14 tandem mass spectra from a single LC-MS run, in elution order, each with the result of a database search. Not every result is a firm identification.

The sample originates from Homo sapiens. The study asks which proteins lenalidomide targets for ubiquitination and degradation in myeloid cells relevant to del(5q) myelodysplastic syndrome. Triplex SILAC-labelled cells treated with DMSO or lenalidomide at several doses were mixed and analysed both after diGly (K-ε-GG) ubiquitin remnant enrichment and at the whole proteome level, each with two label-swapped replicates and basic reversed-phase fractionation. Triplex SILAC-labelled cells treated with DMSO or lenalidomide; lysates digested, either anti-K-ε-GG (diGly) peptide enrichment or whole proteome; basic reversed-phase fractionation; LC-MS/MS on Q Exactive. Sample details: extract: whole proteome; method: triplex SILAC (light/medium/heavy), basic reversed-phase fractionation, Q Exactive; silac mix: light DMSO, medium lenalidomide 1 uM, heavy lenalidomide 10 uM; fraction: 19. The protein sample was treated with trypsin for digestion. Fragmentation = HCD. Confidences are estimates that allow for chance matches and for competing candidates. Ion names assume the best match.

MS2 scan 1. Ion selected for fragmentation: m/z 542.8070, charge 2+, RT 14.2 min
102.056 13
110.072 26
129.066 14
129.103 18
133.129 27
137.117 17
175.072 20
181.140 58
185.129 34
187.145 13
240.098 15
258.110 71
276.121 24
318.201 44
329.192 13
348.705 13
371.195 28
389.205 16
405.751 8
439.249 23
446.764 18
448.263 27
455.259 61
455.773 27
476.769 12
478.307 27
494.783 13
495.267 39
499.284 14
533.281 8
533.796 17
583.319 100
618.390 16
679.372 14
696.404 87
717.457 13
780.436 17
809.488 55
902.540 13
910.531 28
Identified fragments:
- immonium E, 102.06
- y1-H2O, 129.10
- precursor-H2O^2, 533.80
Call: [Carbamyl]-MTILPPLEK
Probability correct: 0.60
Competing matches: none of these [0.40]

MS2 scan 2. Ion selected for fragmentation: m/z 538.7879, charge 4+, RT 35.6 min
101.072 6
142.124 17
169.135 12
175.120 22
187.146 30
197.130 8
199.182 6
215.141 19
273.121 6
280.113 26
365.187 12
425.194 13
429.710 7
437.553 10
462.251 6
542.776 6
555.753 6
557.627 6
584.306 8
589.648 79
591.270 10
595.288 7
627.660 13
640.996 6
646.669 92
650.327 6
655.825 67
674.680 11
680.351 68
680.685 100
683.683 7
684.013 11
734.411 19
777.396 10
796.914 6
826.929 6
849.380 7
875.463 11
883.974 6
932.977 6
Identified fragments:
- y1, 175.12
- a2, 187.15
- b2-H2O, 197.13
- b2, 215.14
- y2-NH3, 273.12
- y6^2, 365.19
- y7^2, 429.71
- y15^3, 589.65
- y16^3, 627.66
- y17^3, 646.67
- y18^3, 680.35
- y18^3 iso1, 680.69
- y13-NH3^2, 777.40
- y14-NH3^2, 826.93
- y15^2, 883.97
Call: ITGNPVVTNRIEEGERPDR
Probability correct: 0.90
Chemical formula: C89H150N30O32

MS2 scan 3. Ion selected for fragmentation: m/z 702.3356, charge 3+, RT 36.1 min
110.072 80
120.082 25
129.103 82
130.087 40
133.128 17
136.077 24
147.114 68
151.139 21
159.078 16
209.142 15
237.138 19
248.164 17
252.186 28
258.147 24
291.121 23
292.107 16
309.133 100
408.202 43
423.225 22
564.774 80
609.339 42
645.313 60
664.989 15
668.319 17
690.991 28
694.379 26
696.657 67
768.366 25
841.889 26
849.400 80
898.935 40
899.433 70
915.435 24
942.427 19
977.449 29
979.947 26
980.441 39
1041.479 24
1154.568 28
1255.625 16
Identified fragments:
- immonium H, 110.07
- immonium F, 120.08
- y1-H2O, 129.10
- y1-NH3, 130.09
- immonium Y, 136.08
- y1, 147.11
- internal-HV-CO, 209.14
- internal-HV, 237.14
- y2-H2O, 258.15
- b3-H2O, 291.12
- b3-NH3, 292.11
- b3, 309.13
- b4, 408.20
- y3, 423.23
- y9^2, 564.77
- y15^3, 645.31
- precursor-NH3^3, 696.66
- b13-H2O^2, 768.37
- b14^2, 841.89
- y13^2, 849.40
- y14^2, 898.94
- y14^2 iso1, 899.43
- b8, 977.45
- b16^2, 979.95
- b16^2 iso1, 980.44
Call: NGHVYKYDGFRESEFEK
Probability correct: 0.90
Chemical formula: C95H133N25O30

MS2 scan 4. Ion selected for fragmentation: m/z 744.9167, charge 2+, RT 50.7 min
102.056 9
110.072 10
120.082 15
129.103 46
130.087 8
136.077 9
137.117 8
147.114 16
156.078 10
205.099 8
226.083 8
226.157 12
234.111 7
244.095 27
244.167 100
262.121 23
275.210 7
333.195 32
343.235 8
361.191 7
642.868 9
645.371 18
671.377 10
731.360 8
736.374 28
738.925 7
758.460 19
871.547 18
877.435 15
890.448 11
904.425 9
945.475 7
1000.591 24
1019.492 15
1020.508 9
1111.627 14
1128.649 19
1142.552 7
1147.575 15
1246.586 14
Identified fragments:
- immonium E, 102.06
- immonium F, 120.08
- y1-H2O, 129.10
- y1-NH3, 130.09
- y1, 147.11
- b2, 205.10
- b3, 262.12
- y2, 275.21
- a4, 333.20
- b4, 361.19
- y11^2, 642.87
- y5, 645.37
- y12^2, 671.38
- y6, 758.46
- y7, 871.55
- y8, 1000.59
- y9-NH3, 1111.63
- y9, 1128.65
Call: FGGVQELLNQQKK
Probability correct: 0.99
Chemical formula: C66H109N19O20
Apparently also in the isolation window: ENVKEMWTEVPK, charge 2, m/z 745.38; its peaks: b2 244.10, y2 244.17, y3 343.24, y7 890.45, y8 1019.49, b10 1246.59

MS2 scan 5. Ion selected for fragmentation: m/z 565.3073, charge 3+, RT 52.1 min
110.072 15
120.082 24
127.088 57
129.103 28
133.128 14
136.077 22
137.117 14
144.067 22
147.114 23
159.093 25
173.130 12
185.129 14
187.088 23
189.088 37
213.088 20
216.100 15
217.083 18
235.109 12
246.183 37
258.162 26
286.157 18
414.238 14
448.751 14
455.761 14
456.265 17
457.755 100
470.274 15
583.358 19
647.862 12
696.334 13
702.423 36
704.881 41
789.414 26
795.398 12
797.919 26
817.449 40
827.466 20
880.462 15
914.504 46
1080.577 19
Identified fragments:
- y1-H2O, 129.10
- immonium Y, 136.08
- y1, 147.11
- immonium W, 159.09
- y2, 246.18
- a2, 258.16
- b2, 286.16
- internal-IKNN, 470.27
- y11^2, 647.86
- y12^2, 704.88
- y13-NH3^2, 789.41
- y13^2, 797.92
- y7, 880.46
- y9, 1080.58
Call: VWNTLSIKNNYDVK
Probability correct: 0.99
Chemical formula: C77H120N20O23

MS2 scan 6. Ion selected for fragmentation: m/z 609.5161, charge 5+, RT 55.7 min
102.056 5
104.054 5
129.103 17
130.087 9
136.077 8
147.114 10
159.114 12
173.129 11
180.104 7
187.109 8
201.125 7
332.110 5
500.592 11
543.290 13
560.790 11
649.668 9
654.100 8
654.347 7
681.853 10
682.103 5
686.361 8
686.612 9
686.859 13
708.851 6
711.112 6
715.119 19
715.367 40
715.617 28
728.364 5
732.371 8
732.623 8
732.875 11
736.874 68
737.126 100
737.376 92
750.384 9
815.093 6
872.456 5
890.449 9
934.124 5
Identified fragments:
- immonium E, 102.06
- immonium M, 104.05
- y1-H2O, 129.10
- y1-NH3, 130.09
- y1, 147.11
- a2, 159.11
- b2, 187.11
- y12^3, 500.59
- y13^3, 543.29
- y9^2, 560.79
- y11^2, 681.85
- b13^2, 708.85
- y12^2, 750.38
- y20^3, 815.09
Call: VSDEAVKKDSELDKHLESRVEEIMEK
Probability correct: 0.90
Chemical formula: C128H215N35O48S

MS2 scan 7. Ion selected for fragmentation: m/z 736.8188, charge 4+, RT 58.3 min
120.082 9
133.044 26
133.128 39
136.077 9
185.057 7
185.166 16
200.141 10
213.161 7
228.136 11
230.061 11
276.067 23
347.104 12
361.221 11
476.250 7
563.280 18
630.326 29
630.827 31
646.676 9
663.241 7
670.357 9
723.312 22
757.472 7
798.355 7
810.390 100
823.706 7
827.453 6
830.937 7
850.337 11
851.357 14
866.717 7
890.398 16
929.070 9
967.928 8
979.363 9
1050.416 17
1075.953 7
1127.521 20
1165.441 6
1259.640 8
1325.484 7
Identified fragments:
- a1, 133.04
- immonium Y, 136.08
- b2, 276.07
- b3, 347.10
- y3, 361.22
- y4, 476.25
- y5, 563.28
- b12^2, 663.24
- y6, 723.31
- y14^2, 810.39
- y22^3, 823.71
- y23^3, 866.72
- y24^3, 890.40
- b19^2, 1075.95
- b12, 1325.48
Call: C[Carbamidomethyl]DAEAGRGDDYDPRELIC[Carbamidomethyl]GAC[Carbamidomethyl]SDVSR
Probability correct: 0.90
Chemical formula: C115H182N38O47S3

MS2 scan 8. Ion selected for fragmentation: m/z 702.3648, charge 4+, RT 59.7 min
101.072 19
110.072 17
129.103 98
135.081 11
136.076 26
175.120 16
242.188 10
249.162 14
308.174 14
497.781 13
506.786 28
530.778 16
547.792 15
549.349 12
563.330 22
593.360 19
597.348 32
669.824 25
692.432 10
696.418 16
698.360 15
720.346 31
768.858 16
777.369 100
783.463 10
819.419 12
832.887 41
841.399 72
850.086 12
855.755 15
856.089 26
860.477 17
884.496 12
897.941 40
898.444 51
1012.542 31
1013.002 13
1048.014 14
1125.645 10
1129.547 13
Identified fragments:
- immonium Q, 101.07
- immonium H, 110.07
- immonium Y, 136.08
- y1, 175.12
- b2, 242.19
- internal-LGH, 308.17
- b9-H2O^2, 497.78
- b9^2, 506.79
- y8^2, 530.78
- b5, 549.35
- b10^2, 563.33
- y10^2, 669.82
- y11^2, 720.35
- y12-NH3^2, 768.86
- y12^2, 777.37
- b7, 783.46
- y13-NH3^2, 832.89
- y13^2, 841.40
- y21^3, 855.76
- y21^3 iso1, 856.09
- b8, 884.50
- y14^2, 897.94
- y22^3, 898.44
- y17^2, 1048.01
- b10, 1125.65
- y18^2, 1129.55
Call: IKLGHYATQLQNTYDRC[Carbamidomethyl]PMELVR
Probability correct: 0.99
Chemical formula: C122H196N36O36S2

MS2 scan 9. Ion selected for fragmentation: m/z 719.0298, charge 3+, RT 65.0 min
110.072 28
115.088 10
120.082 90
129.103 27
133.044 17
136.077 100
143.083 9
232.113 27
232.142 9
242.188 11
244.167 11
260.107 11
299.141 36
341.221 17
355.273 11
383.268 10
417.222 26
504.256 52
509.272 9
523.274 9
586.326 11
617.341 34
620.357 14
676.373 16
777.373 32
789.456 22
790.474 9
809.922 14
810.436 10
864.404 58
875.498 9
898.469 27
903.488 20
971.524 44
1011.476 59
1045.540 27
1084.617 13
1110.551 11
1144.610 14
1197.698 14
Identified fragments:
- a2, 115.09
- immonium F, 120.08
- immonium C(cam), 133.04
- b2, 143.08
- y2, 232.14
- y4, 417.22
- y5, 504.26
- b11^2, 523.27
- b6, 586.33
- y6, 617.34
- y7, 777.37
- y8, 864.40
- b10, 898.47
- y9, 1011.48
- b11, 1045.54
- y10, 1110.55
- b12, 1144.61
Call: AALSKDPGTGFVFSC[Carbamidomethyl]LSGQGR
Probability correct: 0.99
Chemical formula: C93H147N27O30S

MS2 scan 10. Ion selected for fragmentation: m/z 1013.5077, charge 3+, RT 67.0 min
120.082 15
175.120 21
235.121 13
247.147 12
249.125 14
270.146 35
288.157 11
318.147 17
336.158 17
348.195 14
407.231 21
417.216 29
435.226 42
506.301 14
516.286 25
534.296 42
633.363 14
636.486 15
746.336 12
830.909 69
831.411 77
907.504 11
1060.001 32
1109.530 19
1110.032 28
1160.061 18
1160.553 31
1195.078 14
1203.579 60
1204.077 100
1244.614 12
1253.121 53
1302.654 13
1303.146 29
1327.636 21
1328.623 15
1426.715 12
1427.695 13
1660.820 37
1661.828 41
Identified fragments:
- immonium F, 120.08
- y1, 175.12
- internal-PH, 235.12
- internal-FV, 247.15
- internal-TF, 249.13
- b3-H2O, 270.15
- b3, 288.16
- internal-STF-H2O, 318.15
- internal-STF, 336.16
- internal-TFV, 348.20
- a4, 407.23
- b4-H2O, 417.22
- b4, 435.23
- a5, 506.30
- b5-H2O, 516.29
- b5, 534.30
- b6, 633.36
- y13^2, 830.91
- y13^2 iso1, 831.41
- y17^2, 1060.00
- y18^2, 1109.53
- y18^2 iso1, 1110.03
- b21^2, 1160.06
- b21^2 iso1, 1160.55
- y20-NH3^2, 1195.08
- y20^2, 1203.58
- y20^2 iso1, 1204.08
- y21-NH3^2, 1244.61
- y21^2, 1253.12
- y22^2, 1302.65
- y22^2 iso1, 1303.15
- y10, 1327.64
- y11, 1426.72
- y13, 1660.82
- y13 iso1, 1661.83
Call: VSTFVVSTVNTQDPHVNAFFQEC[Carbamidomethyl]QKR
Probability correct: 0.90
Chemical formula: C133H204N38O42S

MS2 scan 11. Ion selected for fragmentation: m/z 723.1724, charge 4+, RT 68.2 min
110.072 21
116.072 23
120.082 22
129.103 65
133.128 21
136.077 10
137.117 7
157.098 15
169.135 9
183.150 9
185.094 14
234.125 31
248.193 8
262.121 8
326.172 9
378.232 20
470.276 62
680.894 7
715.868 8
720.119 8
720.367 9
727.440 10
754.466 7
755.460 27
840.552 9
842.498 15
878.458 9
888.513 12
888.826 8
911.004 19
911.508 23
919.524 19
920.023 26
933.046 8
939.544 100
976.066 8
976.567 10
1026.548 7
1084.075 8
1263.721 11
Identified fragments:
- internal-PVE, 326.17
- y6^2, 378.23
- y8^2, 470.28
- b7, 727.44
- b14^2, 754.47
- y6, 755.46
- y7, 842.50
- y17^2, 911.00
- y17^2 iso1, 911.51
- b18^2, 919.52
- b18^2 iso1, 920.02
- y8, 939.54
- b19^2, 976.07
- b19^2 iso1, 976.57
Call: KVLGDTLLTKPVEISADGLPSPNQLKR
Probability correct: 0.90
Chemical formula: C128H221N35O40

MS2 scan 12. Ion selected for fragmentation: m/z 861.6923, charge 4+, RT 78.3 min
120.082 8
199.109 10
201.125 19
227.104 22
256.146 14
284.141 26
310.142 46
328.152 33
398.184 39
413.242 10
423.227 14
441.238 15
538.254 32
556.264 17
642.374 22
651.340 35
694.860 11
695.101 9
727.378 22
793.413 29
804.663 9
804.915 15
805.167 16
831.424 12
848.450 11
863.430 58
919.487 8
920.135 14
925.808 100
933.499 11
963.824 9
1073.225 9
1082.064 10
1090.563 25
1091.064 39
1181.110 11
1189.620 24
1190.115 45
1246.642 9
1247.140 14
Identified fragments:
- immonium F, 120.08
- internal-PT, 199.11
- a2, 201.13
- internal-PE, 227.10
- internal-PW-CO, 256.15
- internal-PW, 284.14
- internal-PET-H2O, 310.14
- internal-PET, 328.15
- internal-PWN, 398.18
- internal-LPET, 441.24
- b5-H2O, 538.25
- b5, 556.26
- y11^2, 642.37
- b6-H2O, 651.34
- y21^3, 727.38
- y23^3, 793.41
- y30^4, 804.66
- y30^4 iso1, 804.92
- y30^4 iso2, 805.17
- y24^3, 831.42
- y26^3, 925.81
- y21-NH3^2, 1082.06
- y21^2, 1090.56
- y21^2 iso1, 1091.06
- y23-NH3^2, 1181.11
- y23^2, 1189.62
- y23^2 iso1, 1190.12
- y24^2, 1246.64
- y24^2 iso1, 1247.14
Call: DLPETIPWNPTPSMGGPGTPDSRPPFLSRPAR
Probability correct: 0.60
Competing matches: none of these [0.40]

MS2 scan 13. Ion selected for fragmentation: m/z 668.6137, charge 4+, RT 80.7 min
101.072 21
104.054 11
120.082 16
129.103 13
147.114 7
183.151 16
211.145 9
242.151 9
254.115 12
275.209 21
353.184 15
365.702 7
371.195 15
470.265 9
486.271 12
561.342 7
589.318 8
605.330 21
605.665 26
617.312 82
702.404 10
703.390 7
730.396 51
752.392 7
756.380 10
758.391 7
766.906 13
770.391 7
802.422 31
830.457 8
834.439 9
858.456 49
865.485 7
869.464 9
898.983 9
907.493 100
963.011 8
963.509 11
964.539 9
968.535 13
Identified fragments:
- immonium Q, 101.07
- immonium M, 104.05
- y1-H2O, 129.10
- y1, 147.11
- internal-PL-CO, 183.15
- internal-PL, 211.15
- internal-LQ, 242.15
- y2, 275.21
- internal-QEL-H2O, 353.18
- b6^2, 365.70
- internal-QEL, 371.20
- b4, 486.27
- a5, 589.32
- y16^3, 605.33
- y16^3 iso1, 605.67
- b5, 617.31
- a6, 702.40
- b6, 730.40
- y13^2, 766.91
- y14^2, 802.42
- a7, 830.46
- b7, 858.46
- y16-NH3^2, 898.98
- y16^2, 907.49
- y17-NH3^2, 963.01
- y17-NH3^2 iso1, 963.51
Call: RLESMLQPLAQELEATRDSLDKK
Probability correct: 0.90
Chemical formula: C113H195N33O39S

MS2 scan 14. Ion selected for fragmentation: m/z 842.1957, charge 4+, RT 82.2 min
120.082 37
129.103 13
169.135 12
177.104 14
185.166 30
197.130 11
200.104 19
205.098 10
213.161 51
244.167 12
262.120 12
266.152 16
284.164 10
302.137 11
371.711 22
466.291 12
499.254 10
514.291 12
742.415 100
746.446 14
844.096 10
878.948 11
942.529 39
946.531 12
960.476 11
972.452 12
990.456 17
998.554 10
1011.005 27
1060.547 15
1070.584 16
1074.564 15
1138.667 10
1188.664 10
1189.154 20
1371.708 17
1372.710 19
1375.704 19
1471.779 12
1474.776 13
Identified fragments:
- immonium F, 120.08
- y1-H2O, 129.10
- internal-PV-CO, 169.14
- internal-PV, 197.13
- b2, 200.10
- y2, 244.17
- internal-SPV-H2O, 266.15
- internal-SPV, 284.16
- internal-AET, 302.14
- y7^2, 371.71
- internal-PTQTA, 499.25
- y7, 742.42
- y9, 942.53
- y18-NH3^2, 946.53
- b10-H2O, 972.45
- b10, 990.46
- y19^2, 998.55
- y11, 1138.67
- y23^2, 1188.66
- y29-H2O^2, 1474.78
Call: AQAETGPTSFPSPVSVSMKPDLPVSLPTQTAPK
Probability correct: 0.60
Competing matches: none of these [0.40]